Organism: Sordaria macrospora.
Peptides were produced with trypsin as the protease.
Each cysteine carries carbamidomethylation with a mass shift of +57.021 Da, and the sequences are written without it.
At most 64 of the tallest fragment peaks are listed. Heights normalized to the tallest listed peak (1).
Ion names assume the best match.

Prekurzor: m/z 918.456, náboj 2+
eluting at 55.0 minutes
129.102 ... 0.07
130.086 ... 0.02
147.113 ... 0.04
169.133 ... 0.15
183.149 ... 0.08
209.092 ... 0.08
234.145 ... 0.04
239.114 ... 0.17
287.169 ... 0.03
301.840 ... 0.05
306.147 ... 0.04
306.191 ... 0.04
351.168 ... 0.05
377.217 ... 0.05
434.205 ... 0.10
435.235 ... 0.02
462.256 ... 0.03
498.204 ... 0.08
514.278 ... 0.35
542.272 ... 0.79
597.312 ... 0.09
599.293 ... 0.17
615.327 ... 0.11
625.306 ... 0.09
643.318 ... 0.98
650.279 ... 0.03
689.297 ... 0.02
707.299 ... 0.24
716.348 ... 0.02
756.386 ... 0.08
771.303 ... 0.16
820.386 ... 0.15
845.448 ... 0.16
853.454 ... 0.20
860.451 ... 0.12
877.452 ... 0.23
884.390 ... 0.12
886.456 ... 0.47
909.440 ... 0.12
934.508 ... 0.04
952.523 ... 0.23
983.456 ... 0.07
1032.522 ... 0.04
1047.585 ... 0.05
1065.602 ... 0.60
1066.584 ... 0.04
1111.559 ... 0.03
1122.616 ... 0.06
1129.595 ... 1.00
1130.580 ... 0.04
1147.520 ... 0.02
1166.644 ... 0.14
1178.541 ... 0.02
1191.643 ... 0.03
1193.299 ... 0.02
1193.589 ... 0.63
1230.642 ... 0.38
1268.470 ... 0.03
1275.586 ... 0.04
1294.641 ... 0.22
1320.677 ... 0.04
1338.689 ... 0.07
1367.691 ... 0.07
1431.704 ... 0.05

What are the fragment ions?
147.113 y1 +K, 351.168 y3 +GM[Oxidation], 498.204 y4 +M[Oxidation], 771.303 y7 +GSE, 884.390 y8 +I, 983.456 y9 +V, 1193.589 y11 +PL, 1294.641 y12 +T, 1431.704 y13 +H, 716.348 y13++, 209.092 b2 +[Gln->pyro-Glu]-QP, 306.147 b3 +P, 542.272 b5 +VH, 643.318 b6 +T, 853.454 b8 +PL, 952.523 b9 +V, 1065.602 b10 +I, 1122.616 b11 +G, 1338.689 b13 +SE, 129.102 y1-H2O, 130.086 y1-NH3, 287.169 y3-CH4SO, 434.205 y4-CH4SO, 650.279 y6-CH4SO, 707.299 y7-CH4SO, 820.386 y8-CH4SO, 1129.595 y11-CH4SO, 1230.642 y12-CH4SO, 1367.691 y13-CH4SO, 625.306 b6-H2O, 934.508 b9-H2O, 1047.585 b10-H2O, 1191.643 b12-H2O, 1320.677 b13-H2O, 514.278 a5, 615.327 a6, 886.456 precursor-CH4SO++, 909.440 precursor-H2O++, 239.114 internal HT, 435.235 internal PVHT

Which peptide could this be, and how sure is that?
{"[Gln->pyro-Glu]-QPPVHTPLVIGSEM[Oxidation]GM[Oxidation]K": "confident"}

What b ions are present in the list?
b2, b3, b5, b6, b8, b9, b10, b11 and b13.

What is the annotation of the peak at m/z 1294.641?
m/z 1294.641 is y12: the last 12 residues (TPLVIGSEMGMK), charge 1+.

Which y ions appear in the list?
y1, y3, y4, y7, y8, y9, y11, y12 and y13.

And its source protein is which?
Cyclase (SMACR_03917, A0A8S9A343), residues 78 to 94.